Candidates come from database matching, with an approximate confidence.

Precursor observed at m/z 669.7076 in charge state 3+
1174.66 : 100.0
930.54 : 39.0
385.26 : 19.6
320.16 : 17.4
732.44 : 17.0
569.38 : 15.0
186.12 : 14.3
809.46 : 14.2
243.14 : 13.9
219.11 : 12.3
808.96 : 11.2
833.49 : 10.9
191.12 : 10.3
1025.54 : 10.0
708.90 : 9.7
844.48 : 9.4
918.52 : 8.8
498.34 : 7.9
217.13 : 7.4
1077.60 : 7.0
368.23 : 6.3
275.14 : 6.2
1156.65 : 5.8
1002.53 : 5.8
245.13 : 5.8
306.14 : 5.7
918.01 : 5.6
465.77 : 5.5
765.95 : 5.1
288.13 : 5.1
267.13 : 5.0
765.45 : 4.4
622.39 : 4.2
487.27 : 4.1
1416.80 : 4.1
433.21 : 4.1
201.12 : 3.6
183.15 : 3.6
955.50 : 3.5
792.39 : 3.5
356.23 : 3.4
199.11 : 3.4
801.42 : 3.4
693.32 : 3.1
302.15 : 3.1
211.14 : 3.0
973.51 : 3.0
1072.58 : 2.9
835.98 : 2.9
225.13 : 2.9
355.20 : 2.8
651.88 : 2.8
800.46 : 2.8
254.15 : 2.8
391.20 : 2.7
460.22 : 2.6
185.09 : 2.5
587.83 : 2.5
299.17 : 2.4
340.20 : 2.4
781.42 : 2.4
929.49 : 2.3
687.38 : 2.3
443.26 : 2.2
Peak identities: 385.26 = y3 +PLR | 498.34 = y4 +I | 569.38 = y5 +A | 732.44 = y6 +Y | 833.49 = y7 +T | 930.54 = y8 +P | 465.77 = y8(2+) | 1077.60 = y9 +F | 1174.66 = y10 +P | 587.83 = y10(2+) | 651.88 = y11(2+) +K | 1416.80 = y13 +GG | 708.90 = y13(2+) | 765.45 = y14(2+) +L | 808.96 = y15(2+) +S | 844.48 = y16(2+) +A | 918.01 = y17(2+) +F | 320.16 = b3 +TAF | 391.20 = b4 +A | 368.23 = y3-NH3 | 1156.65 = y10-H2O | 302.15 = b3-H2O | 460.22 = b5-H2O | 183.15 = internal-IP-CO | 186.12 = internal-GK | 191.12 = internal-AF-CO | 199.11 = internal-PT | 201.12 = internal-SL | 211.14 = internal-IP | 217.13 = internal-PF-CO | 219.11 = internal-AF | 243.14 = internal-GGK | 245.13 = internal-PF | 288.13 = internal-FAS-H2O | 306.14 = internal-FAS | 340.20 = internal-GGKP | 356.23 = internal-LGGK | 433.21 = internal-PTYA | 765.95 = y14(2+)+i | 809.46 = y15(2+)+i | 918.52 = y17(2+)+i
Top candidate: TAFASLGGKPFPTYAIPLR
Chance of being right: 0.99
Competing matches: none in contention
Formula: C96H147N23O24
Error: +1.0 ppm
Intensity explained: 84%
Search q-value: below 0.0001
Protein's organism: Chlorobaculum tepidum
Precursor neutral mass: 2006.101 Da
Stretches of unproven order: T1-A2, P17-R19

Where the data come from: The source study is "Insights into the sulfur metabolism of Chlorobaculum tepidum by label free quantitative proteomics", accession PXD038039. Sampled organism(s): Chlorobaculum tepidum TLS. Conditions of this sample: material: whole cell lysate; time: 40 hours post incubation. Proteins were digested with trypsin. The experiment used HCD for fragmentation.